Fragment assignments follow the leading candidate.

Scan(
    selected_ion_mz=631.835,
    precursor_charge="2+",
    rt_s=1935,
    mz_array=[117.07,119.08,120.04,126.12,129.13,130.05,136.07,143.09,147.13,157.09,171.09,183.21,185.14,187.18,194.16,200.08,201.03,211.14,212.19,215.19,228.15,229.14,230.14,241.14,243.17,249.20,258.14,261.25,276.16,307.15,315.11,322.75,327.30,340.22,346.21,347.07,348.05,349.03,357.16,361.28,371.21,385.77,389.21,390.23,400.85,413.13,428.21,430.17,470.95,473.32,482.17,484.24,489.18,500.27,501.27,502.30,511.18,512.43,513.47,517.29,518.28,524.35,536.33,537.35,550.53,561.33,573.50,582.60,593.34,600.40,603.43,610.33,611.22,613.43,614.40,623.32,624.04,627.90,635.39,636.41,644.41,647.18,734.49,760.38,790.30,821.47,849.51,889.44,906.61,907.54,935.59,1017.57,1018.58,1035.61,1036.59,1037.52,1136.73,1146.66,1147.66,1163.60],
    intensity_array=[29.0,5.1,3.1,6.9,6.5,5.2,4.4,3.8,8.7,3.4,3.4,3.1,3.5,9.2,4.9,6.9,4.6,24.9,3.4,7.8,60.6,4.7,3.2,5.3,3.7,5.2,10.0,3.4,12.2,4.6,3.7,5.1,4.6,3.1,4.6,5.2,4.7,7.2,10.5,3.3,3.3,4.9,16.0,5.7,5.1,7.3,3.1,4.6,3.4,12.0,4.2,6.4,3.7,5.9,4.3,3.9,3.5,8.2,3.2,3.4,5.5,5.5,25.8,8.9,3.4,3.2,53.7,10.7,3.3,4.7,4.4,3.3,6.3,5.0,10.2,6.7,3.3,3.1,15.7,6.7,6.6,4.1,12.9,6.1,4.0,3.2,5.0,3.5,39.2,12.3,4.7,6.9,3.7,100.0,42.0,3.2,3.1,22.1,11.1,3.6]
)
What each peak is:
147.13 y1 +K
276.16 y2 +E
389.21 y3 +L
536.33 y4 +F
635.39 y5 +V
734.49 y6 +V
849.51 y7 +D
906.61 y8 +G
1035.61 y9 +E
1163.60 y10 +Q
582.60 y10^2
228.15 b2 +VQ
357.16 b3 +E
129.13 y1-18
258.14 y2-18
371.21 y3-18
889.44 y8-17
1017.57 y9-18
1146.66 y10-17
573.50 y10-18^2
211.14 b2-17
340.22 b3-17
511.18 b5-18
610.33 b6-18
611.22 b6-17
200.08 a2
390.23 y3+i
537.35 y4+i
636.41 y5+i
907.54 y8+i
1036.59 y9+i
1147.66 y10-17+i
Possible peptides:
1. VQEGDVVFLEK: 0.99
Elemental formula: C57H91N13O19; Calculated monoisotopic mass: 1261.6554 Da; Taxon: Ruminiclostridium cellulolyticum; Order not shown by the fragments: none

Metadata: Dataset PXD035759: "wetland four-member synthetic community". The sample: organism: Ruminiclostridium cellulolyticum + Desulfovibrio vulgaris + Methanospirillum hungatei + Methanosaeta concilii; strain: H10 + Hildenborough + JF-1 + GP6; material: cells (quad-culture cell pellet); medium: modified VM medium with 10 g/L cellulose. Proteins were subjected to digestion with trypsin. Spectra were recorded on LTQ Orbitrap Elite using HCD fragmentation. Fragment tolerance: 0.5 m/z.